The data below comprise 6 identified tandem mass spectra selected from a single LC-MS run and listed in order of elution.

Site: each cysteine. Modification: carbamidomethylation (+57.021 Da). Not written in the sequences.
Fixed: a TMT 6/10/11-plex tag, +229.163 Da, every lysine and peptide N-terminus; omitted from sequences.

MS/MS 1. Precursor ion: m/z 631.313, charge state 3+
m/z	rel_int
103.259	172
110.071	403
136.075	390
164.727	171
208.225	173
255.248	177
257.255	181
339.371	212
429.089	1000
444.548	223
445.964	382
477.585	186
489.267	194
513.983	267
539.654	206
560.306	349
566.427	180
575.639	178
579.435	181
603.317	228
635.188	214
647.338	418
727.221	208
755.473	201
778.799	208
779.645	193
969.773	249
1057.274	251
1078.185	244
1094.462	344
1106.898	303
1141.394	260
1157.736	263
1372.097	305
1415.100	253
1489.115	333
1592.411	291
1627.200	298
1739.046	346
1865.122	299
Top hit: MQASYQDHVAQTQR
Match probability: 90%
Elemental formula: C76[13C]4H127N24[15N]O26S
Ions assigned: b4 (647.338); immonium H (110.071); immonium Y (136.075); b3 (560.306); y5 (603.317); b2 (489.267)

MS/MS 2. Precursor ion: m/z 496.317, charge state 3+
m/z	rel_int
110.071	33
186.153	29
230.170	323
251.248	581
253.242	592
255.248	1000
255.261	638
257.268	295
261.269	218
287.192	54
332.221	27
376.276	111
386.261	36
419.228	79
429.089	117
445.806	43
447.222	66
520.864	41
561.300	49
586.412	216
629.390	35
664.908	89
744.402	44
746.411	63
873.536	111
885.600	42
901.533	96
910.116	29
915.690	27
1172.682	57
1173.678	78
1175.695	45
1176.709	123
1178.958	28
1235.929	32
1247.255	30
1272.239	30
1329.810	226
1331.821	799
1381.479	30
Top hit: GCPKPIK
Match probability: 90%
Elemental formula: C59[13C]12H122N13[15N]3O15S
Ions assigned: tag ion (230.170); y3 (586.412); y1 (376.276); a4 (873.536); b4 (901.533); a2 (419.228); b2 (447.222); b1 (287.192); y5^2 (520.864)

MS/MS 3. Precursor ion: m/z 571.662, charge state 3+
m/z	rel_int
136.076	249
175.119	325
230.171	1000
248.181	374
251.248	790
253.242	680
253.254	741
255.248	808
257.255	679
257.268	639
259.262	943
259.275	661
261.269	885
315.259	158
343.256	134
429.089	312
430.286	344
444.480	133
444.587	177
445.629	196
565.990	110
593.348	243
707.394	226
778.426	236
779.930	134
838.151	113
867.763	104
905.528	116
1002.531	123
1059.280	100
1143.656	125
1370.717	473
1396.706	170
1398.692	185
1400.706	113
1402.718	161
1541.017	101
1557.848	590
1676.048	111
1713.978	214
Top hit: LSYNTASNKTR
Match probability: 99%
Elemental formula: C68[13C]8H127N19[15N]2O23
Protein match: Large ribosomal subunit protein eL34 (A0A3Q2D6G0)
Ions assigned: tag ion (230.171); y10 (1370.717); b2 (430.286); y1 (175.119); immonium Y (136.076); b3 (593.348); b4 (707.394); a1 (315.259); b1 (343.256); y6 (905.528); precursor-NH3^3 (565.990)

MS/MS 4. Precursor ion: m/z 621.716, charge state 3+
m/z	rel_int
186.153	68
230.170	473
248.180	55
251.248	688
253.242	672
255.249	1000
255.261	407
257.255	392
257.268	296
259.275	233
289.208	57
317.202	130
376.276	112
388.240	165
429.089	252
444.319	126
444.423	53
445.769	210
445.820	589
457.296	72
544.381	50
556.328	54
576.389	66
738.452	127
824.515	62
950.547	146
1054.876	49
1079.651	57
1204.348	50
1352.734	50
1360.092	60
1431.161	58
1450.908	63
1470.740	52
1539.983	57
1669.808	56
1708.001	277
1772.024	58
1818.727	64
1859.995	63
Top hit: SAPAKPNYSLK
Match probability: 90%
Elemental formula: C77[13C]12H146N17[15N]3O22
Ions assigned: tag ion (230.170); b2 (388.240); y6 (950.547); b1 (317.202); y9^2 (738.452); y1 (376.276); b5^2 (457.296); y3 (576.389); a1 (289.208); b4 (556.328)

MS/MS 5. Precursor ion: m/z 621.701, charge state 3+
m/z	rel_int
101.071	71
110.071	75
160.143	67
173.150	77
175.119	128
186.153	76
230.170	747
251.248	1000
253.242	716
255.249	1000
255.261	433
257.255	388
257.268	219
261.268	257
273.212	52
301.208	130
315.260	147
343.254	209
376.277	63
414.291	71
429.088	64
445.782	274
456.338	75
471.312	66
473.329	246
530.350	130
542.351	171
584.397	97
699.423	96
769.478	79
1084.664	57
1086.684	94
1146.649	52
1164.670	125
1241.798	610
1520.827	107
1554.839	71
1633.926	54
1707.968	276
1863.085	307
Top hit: ILQDQQTKFGAR
Match probability: 90%
Elemental formula: C77[13C]8H141N21[15N]2O23
Protein match: Serotransferrin (A0A3Q2DRA0)
Ions assigned: tag ion (230.170); precursor (1863.085); b1 (343.254); a1 (315.260); y1 (175.119); y8 (1164.670); y11 (1520.827); b3 (584.397); b4 (699.423); b2 (456.338); immonium Q (101.071); y8-H2O (1146.649)

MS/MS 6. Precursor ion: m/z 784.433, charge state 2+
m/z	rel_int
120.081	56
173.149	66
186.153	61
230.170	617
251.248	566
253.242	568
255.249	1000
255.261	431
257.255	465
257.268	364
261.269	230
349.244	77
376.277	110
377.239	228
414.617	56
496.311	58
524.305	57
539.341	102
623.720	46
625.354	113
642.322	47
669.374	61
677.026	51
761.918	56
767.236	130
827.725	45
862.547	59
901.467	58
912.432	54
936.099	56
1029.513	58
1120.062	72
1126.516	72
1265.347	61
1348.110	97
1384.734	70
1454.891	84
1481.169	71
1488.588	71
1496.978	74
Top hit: FFTFEQYK
Match probability: 90%
Elemental formula: C72[13C]8H112N12[15N]2O18
Ions assigned: tag ion (230.170); b1 (377.239); b3 (625.354); y1 (376.277); y2 (539.341); a1 (349.244); b5 (901.467); b6 (1029.513); a2 (496.311); b2 (524.305); immonium F (120.081)

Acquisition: Species sampled: Cyprinodon variegatus. The study asks how the synthetic estrogen ethinyl estradiol changes the liver proteome of adult male sheepshead minnow. Fish were exposed to 100 ng/L ethinyl estradiol or a DMSO solvent control for 7 days. Five pools per treatment, each of three fish, were labelled in one TMT10-plex set and split into 8 fractions. Sample conditions: run type: fraction series; material: liver; sex: male; TMT mix: 5 ethinyl estradiol 100 ng/L pools and 5 solvent control (DMSO) pools; time: 7 days exposure. The peptides result from digestion with trypsin. Analysis was carried out on LTQ Orbitrap Elite.